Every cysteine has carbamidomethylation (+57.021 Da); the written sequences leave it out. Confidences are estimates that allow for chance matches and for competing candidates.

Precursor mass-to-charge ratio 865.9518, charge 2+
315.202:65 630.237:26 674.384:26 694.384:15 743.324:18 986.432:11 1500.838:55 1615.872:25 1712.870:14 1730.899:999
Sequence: DDLGNDIKDLGFIPAK [strong, 90%]
Calculated mass: 1729.8887 Da; Intensity explained: 97%; Backbone bonds with an ion: 7 of 15; Protein's organism: Flavobacterium johnsoniae; Order taken from the database: G4-D6, K8-D9, L10-I13, P14-K16
Ion assignments: y3 (315.20) | y13++ (694.38) | y14 (1500.84) | y15 (1615.87) | b6 (630.24) | b7 (743.32) | b9 (986.43) | precursor (1730.90)

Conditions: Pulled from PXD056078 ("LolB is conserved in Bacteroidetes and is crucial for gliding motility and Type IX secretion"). The sample was obtained from Flavobacterium johnsoniae. Proteins were subjected to digestion with trypsin. Analysis was carried out on timsTOF Pro.